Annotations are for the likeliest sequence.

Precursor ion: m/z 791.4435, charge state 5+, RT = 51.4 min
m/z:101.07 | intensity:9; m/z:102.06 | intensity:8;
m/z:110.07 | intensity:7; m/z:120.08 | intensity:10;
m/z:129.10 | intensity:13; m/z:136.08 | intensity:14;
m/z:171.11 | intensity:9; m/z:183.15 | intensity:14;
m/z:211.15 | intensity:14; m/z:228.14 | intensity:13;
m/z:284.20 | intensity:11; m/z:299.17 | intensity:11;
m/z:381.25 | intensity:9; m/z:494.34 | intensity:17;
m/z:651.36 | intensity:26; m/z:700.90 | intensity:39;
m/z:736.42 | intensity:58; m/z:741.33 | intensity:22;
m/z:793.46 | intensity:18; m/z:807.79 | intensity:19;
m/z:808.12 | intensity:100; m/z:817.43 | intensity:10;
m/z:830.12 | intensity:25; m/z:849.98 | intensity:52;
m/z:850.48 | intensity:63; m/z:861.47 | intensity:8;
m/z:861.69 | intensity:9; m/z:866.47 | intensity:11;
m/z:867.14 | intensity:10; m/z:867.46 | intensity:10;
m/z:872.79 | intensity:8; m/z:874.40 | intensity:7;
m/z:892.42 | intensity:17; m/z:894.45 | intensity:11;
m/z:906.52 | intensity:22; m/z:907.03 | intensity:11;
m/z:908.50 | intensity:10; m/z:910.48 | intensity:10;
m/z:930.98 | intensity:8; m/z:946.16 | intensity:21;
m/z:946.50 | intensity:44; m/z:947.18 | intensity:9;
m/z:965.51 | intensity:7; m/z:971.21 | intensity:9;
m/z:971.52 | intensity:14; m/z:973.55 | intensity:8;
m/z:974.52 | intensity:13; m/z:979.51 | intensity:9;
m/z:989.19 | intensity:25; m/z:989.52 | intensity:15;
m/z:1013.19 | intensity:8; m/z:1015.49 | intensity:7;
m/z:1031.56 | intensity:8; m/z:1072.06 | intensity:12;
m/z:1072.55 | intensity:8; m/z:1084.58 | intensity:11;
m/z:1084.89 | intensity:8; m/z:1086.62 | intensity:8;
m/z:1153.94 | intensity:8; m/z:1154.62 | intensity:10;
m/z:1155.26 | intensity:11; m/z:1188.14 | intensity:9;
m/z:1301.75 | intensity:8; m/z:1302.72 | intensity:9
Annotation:
973.55: y(10)
1086.62: y(11)
1301.75: y(13)
651.36: y(13)^2
700.90: y(14)^2
736.42: y(15)^2
849.98: y(17)^2
906.52: y(18)^2
1153.94: y(34)^3
171.11: b(2)
284.20: b(3)
381.25: b(4)
494.34: b(5)
129.10: y(1)-18
299.17: int(NAI)
101.07: imm. Q
102.06: imm. E
120.08: imm. F
850.48: y(17)^2 M+1
ID: IGLPLPITGSEATFGKDMQNAINLAVSQINAKGGVDGKK
Confidence in the match: 90%
Could also be: none found
Error: +18.2 ppm | Intensity explained: 37% | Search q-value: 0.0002 | Source protein: Leu/Ile/Val-binding protein family signature (DEACI_1620, A0A8S0XWE0) | Order not fixed by the main ion series: I1-G2, P6-A21, N23-L24, S27-Q28, N30-K39

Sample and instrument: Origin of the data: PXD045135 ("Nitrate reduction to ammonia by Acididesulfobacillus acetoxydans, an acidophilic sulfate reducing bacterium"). Organism: Acididesulfobacillus acetoxydans. Conditions of this sample: strain: DSM 29876; material: cells; medium: anoxic basal medium with glycerol and yeast extract; time: mid-exponential phase; treatment: sulfate as electron acceptor (20 mM sulfate). Protease for the digest: trypsin. The fragmentation method was HCD, and the measurements were made on Orbitrap Exploris 480.